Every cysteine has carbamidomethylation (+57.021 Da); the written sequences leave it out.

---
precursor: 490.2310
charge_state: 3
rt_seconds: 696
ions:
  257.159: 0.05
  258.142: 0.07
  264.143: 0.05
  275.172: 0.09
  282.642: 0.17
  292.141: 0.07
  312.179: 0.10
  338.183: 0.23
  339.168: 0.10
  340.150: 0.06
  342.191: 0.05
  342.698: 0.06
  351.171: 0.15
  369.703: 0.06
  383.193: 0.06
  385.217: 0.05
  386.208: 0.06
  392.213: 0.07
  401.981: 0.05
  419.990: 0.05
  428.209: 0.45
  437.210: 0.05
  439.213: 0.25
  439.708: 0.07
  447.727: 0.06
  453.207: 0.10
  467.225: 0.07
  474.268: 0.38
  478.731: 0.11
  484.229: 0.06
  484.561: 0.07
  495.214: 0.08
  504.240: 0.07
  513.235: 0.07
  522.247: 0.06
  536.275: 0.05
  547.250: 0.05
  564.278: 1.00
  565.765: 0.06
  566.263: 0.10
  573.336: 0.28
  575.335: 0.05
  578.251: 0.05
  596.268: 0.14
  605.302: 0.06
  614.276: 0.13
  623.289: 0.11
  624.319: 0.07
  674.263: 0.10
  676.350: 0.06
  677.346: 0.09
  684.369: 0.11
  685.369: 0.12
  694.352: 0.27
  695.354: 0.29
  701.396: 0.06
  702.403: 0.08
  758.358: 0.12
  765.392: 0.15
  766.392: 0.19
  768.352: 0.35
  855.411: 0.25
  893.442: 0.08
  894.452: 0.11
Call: QLD(-h2o)SSTPGHPEYR
Confidence in the match: medium
Lower-ranked matches: QLDS(-h2o)STPGHPEYR (very low)
Same sequence; the site is what is uncertain.
Fragment matches (best match): 338.183 -> y2, 467.225 -> y3, 564.278 -> y4, 282.642 -> y4++, 351.171 -> y5++, 758.358 -> y6, 855.411 -> y7, 428.209 -> y7++, 478.731 -> y8++, 522.247 -> y9++, 565.765 -> y10++, 339.168 -> b3, 513.235 -> b5, 614.276 -> b6, 768.352 -> b8, 453.207 -> b9++, 566.263 -> b11++, 547.250 -> y4-NH3, 495.214 -> b5-H2O, 596.268 -> b6-H2O, 484.229 -> prec-H2O+++, 484.561 -> prec-NH3+++, 292.141 -> int. PGH

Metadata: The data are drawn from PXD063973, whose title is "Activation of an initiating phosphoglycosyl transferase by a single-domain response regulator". This sample is of Myxococcus xanthus DK 1622 origin. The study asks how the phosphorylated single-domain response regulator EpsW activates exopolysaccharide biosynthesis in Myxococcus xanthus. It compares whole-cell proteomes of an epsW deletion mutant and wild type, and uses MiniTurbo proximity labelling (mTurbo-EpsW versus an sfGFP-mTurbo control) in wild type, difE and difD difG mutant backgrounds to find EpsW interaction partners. The sample: strain: DK1622 background; material: cells. Protease used: trypsin. MS instrument: Orbitrap Exploris 480 | fragmentation: HCD.